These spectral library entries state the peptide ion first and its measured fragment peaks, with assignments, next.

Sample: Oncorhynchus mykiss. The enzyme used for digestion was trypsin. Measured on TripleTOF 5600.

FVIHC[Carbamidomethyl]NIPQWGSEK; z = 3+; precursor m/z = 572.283
215.140 1
219.152 8 a2
226.121 4
227.127 2
234.124 1
247.145 4 b2
251.154 3
258.144 3 y2-H2O
275.080 3
276.152 3 y2
298.092 4
299.138 3
313.138 2
346.089 3
363.188 3 y3
372.188 2
411.184 3 internal-IHC[Carbamidomethyl]
412.143 3 internal-HC[Carbamidomethyl]N
412.189 3
420.212 16 y4
428.206 3
428.733 12
451.232 6
469.208 3
479.254 2
497.282 3 b4
522.221 4
525.224 8 internal-IHC[Carbamidomethyl]N
564.316 9
606.290 21 y5
610.305 3
611.330 3
629.315 2
637.254 6
638.315 3
657.312 9 b5
665.355 2
677.401 7
680.354 5
685.287 3
700.374 8
717.319 6 y6-NH3
718.347 2
734.347 7 y6
743.350 4
771.357 3
771.361 43 b6
796.354 4
813.398 2 y7-H2O
823.352 3
824.327 2
831.395 100
831.401 15 y7
856.439 3
867.424 3 b7-NH3
884.443 19 b7
892.505 2
920.331 3
937.373 4
943.545 1
956.494 1
957.534 2
962.490 1
1021.377 1
1030.549 4
1038.431 3
1039.415 2
1109.551 2 b9
1697.776 4
How sure: 0.99

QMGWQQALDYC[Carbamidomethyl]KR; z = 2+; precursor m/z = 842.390
216.118 14
226.076 14
232.105 15
239.124 22
242.095 21 b2-H2O
244.106 28
257.129 21
260.105 14 b2
271.154 14
299.125 21 b3-H2O
374.164 14
457.200 21
458.184 29
458.223 15
459.179 36
463.249 14 y3
486.172 29 b4-NH3
503.184 14
504.209 14
540.242 14
585.285 14
605.297 14
626.293 73
627.317 53
663.282 14
713.332 21
725.308 15
741.323 96 y5
813.348 30 b7-NH3
825.854 21
854.424 79 y6
855.413 41
925.470 65 y7
926.449 47
1036.487 29 y8-NH3
1036.546 21
1037.513 29
1041.464 28 b9-NH3
1053.528 50 y8
1054.511 58
1164.499 21
1164.569 21 y9-NH3
1165.554 29
1182.566 43
1270.588 14
1273.548 14
1290.578 14
1350.607 15 y10-NH3
1367.631 14 y10
1405.501 14
1424.622 7
1424.695 21 y11
1425.673 93
1499.667 8
1666.741 100
How sure: 0.99

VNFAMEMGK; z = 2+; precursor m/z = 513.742
200.147 1
203.084 3 internal-AM
204.133 12 y2
214.118 32 b2
219.116 3
221.116 1
234.126 5
258.154 2
261.091 3 internal-ME
262.119 6 internal-NF
270.136 2
288.131 2
312.186 3
316.165 12
332.128 7 internal-AME
333.154 6 internal-NFA
335.179 18 y3
342.180 3
344.164 3 b3-NH3
350.150 3 internal-FAM
361.181 8 b3
387.200 10
407.181 3 y7++
415.192 4 b4-NH3
446.213 6 y4-H2O
464.214 13 y4
479.194 4 internal-FAME
480.242 2
505.225 3 prec-NH3++
547.249 2
593.237 3
595.257 38 y5
666.289 61 y6
686.243 2
692.318 2 b6
741.414 2
767.330 2
767.381 2
800.342 2
813.363 100 y7
823.324 2
848.497 2
859.399 1
892.362 2
893.343 3
893.348 1
893.426 1
909.407 2 y8-H2O
910.372 9 y8-NH3
911.389 2
913.523 1
927.408 33 y8
1026.377 3
1026.470 8 prec
1134.531 1
How sure: 0.99

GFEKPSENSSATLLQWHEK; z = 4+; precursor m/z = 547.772
202.079 9
202.120 9
205.093 9 b2
217.082 26
221.140 9
226.114 9
227.179 13
233.131 9
233.163 9
240.131 40
242.110 26
242.150 13
254.086 13
258.143 26 y2-H2O
267.110 13
276.155 26 y2
296.136 22
324.154 30
413.214 39 y3
436.178 17
439.210 24
442.217 17
452.212 17
454.197 17
462.149 17
552.285 34
564.227 17
599.299 61 y4
650.339 22 y11++
663.315 21
683.279 22
699.834 22
710.330 26 y5-NH3
711.310 21
727.349 100 y5
733.312 52
775.350 26 b7
796.415 17
822.399 13
823.417 17 y6-NH3
840.426 72 y6
846.401 39
863.912 22 y15++
867.431 13
868.445 22
909.455 17
953.522 32 y7
960.486 9
976.405 9
981.562 9
1031.468 13
1032.530 9
1054.580 28 y8
1107.559 13
1144.563 9
1234.622 9
1243.584 9
1243.654 4
1299.654 9 y11
1413.677 9
1436.598 5
How sure: 0.99